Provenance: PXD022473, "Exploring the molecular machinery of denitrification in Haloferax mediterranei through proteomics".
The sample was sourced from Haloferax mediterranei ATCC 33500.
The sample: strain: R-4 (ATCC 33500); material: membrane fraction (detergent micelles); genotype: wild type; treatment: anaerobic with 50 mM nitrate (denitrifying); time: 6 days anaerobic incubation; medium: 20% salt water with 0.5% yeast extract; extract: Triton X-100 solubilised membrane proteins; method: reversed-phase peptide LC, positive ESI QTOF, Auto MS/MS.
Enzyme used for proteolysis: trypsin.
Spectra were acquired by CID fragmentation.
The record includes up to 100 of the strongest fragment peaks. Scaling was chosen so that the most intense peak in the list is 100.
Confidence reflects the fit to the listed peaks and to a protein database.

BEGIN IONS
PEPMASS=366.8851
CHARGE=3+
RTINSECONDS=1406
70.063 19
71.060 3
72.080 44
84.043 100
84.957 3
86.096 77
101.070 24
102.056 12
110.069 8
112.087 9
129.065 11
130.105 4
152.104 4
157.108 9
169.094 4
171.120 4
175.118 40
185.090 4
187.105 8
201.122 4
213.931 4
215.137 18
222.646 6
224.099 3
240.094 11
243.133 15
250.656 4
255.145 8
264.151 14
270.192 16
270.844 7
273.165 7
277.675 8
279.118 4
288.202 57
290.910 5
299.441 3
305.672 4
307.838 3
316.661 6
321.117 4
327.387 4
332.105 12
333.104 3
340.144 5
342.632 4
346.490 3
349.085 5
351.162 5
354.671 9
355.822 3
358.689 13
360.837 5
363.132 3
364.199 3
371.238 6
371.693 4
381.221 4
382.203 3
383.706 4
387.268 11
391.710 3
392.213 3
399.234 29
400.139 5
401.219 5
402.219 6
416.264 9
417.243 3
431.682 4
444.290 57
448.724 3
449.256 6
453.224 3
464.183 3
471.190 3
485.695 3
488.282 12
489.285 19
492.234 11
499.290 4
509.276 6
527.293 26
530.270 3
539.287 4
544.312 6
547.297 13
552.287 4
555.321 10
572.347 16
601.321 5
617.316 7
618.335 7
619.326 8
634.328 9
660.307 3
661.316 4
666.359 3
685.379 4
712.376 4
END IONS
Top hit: RLEQQGVLR
Confidence: confident, 99%
Alternatives: none found
Mods: none | Calculated mass: 1097.6305 Da | Precursor error: +2.7 ppm | Bonds covered: 7 of 8 | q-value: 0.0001
Matched peaks: y1 at 175.118, y2 at 288.202, y3 at 387.268, y4 at 444.290, y4 2+ at 222.646, y5 at 572.347, b2 at 270.192, b3 at 399.234, b4 at 527.293, b4 2+ at 264.151, b6 at 712.376, y1-H2O at 157.108, y5-NH3 at 555.321, b3-H2O at 381.221, b3-NH3 at 382.203, b4-H2O at 509.276, b4-H2O 2+ at 255.145, a3 at 371.238, LE-CO internal at 215.137, LE internal at 243.133, imm V at 72.080, imm E-H2O at 84.043, imm L/I at 86.096, imm Q at 101.070, imm R-NH3 at 112.087